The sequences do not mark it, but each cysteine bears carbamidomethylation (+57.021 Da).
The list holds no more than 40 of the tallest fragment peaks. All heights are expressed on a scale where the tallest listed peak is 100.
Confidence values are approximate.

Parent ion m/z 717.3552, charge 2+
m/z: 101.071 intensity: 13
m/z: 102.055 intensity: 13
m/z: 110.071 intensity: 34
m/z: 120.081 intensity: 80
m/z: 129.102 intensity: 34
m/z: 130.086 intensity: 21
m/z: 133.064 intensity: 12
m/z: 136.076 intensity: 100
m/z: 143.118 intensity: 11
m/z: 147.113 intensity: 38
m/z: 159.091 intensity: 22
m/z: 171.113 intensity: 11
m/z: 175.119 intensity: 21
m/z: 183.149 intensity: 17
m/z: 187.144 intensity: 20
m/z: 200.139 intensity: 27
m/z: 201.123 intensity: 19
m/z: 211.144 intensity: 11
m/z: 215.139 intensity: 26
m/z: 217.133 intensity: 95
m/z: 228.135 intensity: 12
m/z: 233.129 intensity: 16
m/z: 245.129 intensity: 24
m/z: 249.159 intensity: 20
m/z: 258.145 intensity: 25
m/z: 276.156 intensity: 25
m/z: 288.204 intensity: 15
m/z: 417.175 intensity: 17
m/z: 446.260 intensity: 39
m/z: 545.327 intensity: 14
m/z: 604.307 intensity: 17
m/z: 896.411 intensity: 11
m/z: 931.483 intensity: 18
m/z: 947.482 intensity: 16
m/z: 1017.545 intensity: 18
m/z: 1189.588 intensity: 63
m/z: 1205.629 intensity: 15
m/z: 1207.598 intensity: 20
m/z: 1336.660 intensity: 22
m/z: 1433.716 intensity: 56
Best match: PFGDEETLVGIEK (0.90)
Modifications: none
Chemical formula: C64H100N14O23
Theoretical neutral mass: 1432.7086 Da
Mass error: -8.9 ppm
Backbone bonds with an ion: 7 of 12
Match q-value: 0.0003
Measured neutral mass: 1432.696 Da
Order taken from the database: G3-D4, E5-L8, G10-I11
Annotation:
102.055: immonium E
120.081: immonium F
129.102: y1-H2O
130.086: y1-NH3
143.118: int. GI-CO
147.113: y1
171.113: int. GI
187.144: int. TL-CO
215.139: int. TL
217.133: a2
245.129: b2
258.145: y2-H2O
276.156: y2
417.175: b4
446.260: y4
545.327: y5
1017.545: y9
1189.588: y11
1336.660: y12
1433.716: p

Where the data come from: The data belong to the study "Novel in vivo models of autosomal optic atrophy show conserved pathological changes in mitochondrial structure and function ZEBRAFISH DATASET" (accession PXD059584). Source species: Danio rerio. The sample: material: larval heads. The peptides result from digestion with trypsin. Acquisition was done on Q Exactive. The software merged each recognised isotope cluster into one peak at charge 1.